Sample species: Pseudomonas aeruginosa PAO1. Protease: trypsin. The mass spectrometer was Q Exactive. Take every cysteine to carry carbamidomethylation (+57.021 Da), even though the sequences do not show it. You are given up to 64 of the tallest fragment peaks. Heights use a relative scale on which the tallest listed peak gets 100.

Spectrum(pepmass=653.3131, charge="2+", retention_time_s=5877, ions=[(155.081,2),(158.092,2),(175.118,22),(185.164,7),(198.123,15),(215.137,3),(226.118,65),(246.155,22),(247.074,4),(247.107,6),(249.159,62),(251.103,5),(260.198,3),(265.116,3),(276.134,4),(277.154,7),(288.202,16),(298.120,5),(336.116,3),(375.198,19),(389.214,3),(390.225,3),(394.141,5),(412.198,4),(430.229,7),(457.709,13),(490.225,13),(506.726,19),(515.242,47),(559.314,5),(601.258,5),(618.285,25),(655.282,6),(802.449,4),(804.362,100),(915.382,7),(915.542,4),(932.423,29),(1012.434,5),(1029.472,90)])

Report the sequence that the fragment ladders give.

Precursor record: m/z 653.3131 | charge 2+ | neutral mass 1304.612 Da.

The y ions, taken from the C-terminus, build up from water plus a proton (19.018):
y1 175.118: +156.100 = R
y2 246.155: +71.037 = A
y3 375.198: +129.043 = E
y4 490.225: +115.027 = D
y5 618.285: +128.060 = Q
y6 804.362: +186.077 = W
y7 932.423: +128.061 = Q
y8 1029.472: +97.049 = P
Mass difference, last y ion to MH+: 276.15 = a gap (could be L/I + Y, in either order)

What the steps support is [276.15 Da]PQWQDEAR; they leave the rest open.

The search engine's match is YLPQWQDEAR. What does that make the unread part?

276.15 Da is YL, whose residues add up to 276.147.
Its calculated mass is 1304.615 Da, and the precursor gives 1304.612.

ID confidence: almost certain
Peak assignments: 158.092 y1-NH3; 175.118 y1; 198.123 internal PQ-CO; 226.118 internal PQ; 246.155 y2; 249.159 a2; 277.154 b2; 375.198 y3; 412.198 internal PQW; 457.709 y7-H2O^2; 490.225 y4; 506.726 y8-NH3^2; 515.242 y8^2; 601.258 y5-NH3; 618.285 y5; 655.282 internal PQWQD; 804.362 y6; 932.423 y7; 1029.472 y8